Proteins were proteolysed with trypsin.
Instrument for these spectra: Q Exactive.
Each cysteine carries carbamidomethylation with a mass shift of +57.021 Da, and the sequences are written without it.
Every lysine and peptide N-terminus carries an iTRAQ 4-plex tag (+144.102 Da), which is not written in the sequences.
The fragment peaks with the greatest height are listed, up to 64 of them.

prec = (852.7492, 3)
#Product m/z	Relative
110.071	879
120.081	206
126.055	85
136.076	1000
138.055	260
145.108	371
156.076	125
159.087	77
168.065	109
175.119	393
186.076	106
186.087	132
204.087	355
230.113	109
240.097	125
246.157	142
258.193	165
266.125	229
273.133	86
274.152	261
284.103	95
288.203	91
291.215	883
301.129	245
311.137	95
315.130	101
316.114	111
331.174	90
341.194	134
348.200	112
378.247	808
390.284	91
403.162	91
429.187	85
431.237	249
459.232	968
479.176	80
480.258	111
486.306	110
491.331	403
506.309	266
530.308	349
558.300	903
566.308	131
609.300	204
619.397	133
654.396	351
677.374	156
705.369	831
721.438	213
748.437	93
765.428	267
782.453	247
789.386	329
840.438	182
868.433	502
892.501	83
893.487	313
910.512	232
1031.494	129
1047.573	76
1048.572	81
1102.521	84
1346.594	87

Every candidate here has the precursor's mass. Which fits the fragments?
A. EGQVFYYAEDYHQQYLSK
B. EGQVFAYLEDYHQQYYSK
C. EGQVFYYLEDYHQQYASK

EGQVFYYAEDYHQQYLSK, option A.

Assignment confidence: very high, 99%
Annotation: Imm-Y (136.076) | b3 (459.232) | b4 (558.300) | y1 (291.215) | Imm-H (110.071) | b5 (705.369) | y2 (378.247) | b6 (868.433) | y3 (491.331) | cleaved tag (145.108) | y4 (654.396) | a4 (530.308) | y6-NH3 (893.487) | y5-NH3 (765.428) | b1 (274.152) | a3 (431.237) | y5 (782.453) | internal-YH (301.129) | y6 (910.512) | internal-HQ (266.125) | Imm-F (120.081) | a6 (840.438) | a5 (677.374) | a1 (246.157) | internal-GQ (186.087) | b7 (1031.494) | internal-AED (316.114) | internal-FY (311.137) | b2 (331.174) | b10 (1346.594) | internal-YH-CO (273.133) | internal-YHQ (429.187) | y6-H2O (892.501) | y7 isotope (1048.572) | internal-YAED (479.176) | y7 (1047.573)